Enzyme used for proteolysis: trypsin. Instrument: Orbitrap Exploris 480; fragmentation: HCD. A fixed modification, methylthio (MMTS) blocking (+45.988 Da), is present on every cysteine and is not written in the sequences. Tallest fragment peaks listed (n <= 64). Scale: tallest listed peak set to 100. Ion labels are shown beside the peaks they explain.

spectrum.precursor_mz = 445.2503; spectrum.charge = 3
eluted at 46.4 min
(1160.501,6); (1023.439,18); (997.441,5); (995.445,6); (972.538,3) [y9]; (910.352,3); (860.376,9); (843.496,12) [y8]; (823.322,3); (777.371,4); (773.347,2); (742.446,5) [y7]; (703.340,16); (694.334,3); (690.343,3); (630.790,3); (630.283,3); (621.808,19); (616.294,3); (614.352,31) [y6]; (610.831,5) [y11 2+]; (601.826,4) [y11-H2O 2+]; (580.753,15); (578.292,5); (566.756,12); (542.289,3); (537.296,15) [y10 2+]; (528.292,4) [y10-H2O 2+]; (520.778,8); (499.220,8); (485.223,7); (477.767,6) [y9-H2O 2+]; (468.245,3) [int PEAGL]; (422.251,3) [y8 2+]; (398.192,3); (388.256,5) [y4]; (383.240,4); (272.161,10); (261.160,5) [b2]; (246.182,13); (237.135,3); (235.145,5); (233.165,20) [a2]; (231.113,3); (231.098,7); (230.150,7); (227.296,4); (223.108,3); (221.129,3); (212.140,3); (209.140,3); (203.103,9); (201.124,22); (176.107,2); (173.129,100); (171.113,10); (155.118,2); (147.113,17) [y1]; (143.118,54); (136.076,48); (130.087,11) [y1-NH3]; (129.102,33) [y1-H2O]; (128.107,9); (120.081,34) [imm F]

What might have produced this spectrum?
LFTETKPEAGLK
Confidence: 0.99
Also possible: n/a